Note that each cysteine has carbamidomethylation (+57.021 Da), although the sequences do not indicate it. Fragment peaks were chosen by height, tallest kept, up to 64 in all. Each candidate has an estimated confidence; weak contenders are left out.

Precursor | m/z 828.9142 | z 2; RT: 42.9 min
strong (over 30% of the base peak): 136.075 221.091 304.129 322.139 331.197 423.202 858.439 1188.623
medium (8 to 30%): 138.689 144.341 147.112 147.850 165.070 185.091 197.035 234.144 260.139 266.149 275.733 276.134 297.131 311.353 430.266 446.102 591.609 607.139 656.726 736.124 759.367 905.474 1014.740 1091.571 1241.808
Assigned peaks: 147.112 = y1 | 234.144 = y2 | 331.197 = y3 | 430.266 = y4 | 905.474 = y8 | 1091.571 = y10 | 1188.623 = y11 | 221.091 = b2 | 322.139 = b3 | 304.129 = b3-H2O | 185.091 = PS internal | 136.075 = imm Y
Sequence: YGTFPSVSLGW(diox)VPSK
Probability correct: 85%
Alternatives: none of these, 15%
Chemical formula: C78H113N17O23
Calculated mass: 1655.8195 Da
Share of listed intensity explained: 56%
Cleavages seen: 9 of 14
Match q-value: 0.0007
From protein: SusC-like TonB-dependent receptor (Fjoh_1560, A5FJN2)
Organism: Flavobacterium johnsoniae
Observed mass: 1655.814 Da
Stretches of unproven order: Y1-G2, S6-V7, S8-W11

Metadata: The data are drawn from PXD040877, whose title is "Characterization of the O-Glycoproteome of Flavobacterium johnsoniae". Sampled organism(s): Flavobacterium johnsoniae UW101. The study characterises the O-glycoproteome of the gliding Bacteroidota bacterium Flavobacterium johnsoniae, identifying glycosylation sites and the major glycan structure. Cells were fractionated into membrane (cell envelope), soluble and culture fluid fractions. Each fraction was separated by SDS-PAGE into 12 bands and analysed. Sample conditions: strain: UW101; extract: SDS-PAGE gel bands, trypsin digest. Digestion protease: trypsin. Data acquired on Orbitrap Fusion Lumos.